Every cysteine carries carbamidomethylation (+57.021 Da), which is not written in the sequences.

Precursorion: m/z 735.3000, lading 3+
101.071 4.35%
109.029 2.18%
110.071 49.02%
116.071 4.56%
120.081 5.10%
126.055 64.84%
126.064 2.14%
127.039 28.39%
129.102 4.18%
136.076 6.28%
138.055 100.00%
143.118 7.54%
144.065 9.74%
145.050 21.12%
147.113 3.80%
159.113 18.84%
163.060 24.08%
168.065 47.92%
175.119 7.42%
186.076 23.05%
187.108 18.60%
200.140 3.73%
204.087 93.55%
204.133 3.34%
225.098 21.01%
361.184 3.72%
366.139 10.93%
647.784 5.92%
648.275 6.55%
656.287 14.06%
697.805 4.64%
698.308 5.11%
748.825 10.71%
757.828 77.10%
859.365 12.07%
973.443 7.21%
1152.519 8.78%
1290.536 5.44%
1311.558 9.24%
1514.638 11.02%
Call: HSN(HexNAc2Hex3)GSYSAFGER [probable, 90%]
Elemental formula: C89H134N20O45
Precursor mass error: -1.4 ppm
Bond coverage: 4 of 11
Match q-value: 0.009
Source protein: Alpha-2-macroglobulin-like protein 1 (A2ML1, A8K2U0)
Residues: 1018-1029
Observed mass: 2202.878 Da
Order not shown by the fragments: H1-S2, G4-F9, G10-E11
Fragment ions: 110.071: imm(H), 120.081: imm(F), 136.076: imm(Y), 138.055: oxonium HexNAc fragment, 144.065: oxonium HexNAc fragment, 168.065: oxonium HexNAc-2H2O, 175.119: y1, 186.076: oxonium HexNAc-H2O, 204.087: oxonium HexNAc, 225.098: b2, 361.184: y3, 366.139: oxonium HexHexNAc, 656.287: Y0++, 757.828: Y1++, 859.365: Y2++, 973.443: y9, 1311.558: Y0, 1514.638: Y1

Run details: Material from Homo sapiens was analysed. Sample details: material: skin stratum corneum (tape strip); clinical group: actinic keratosis lesion. Digestion was done with trypsin. Acquired on Q Exactive with HCD.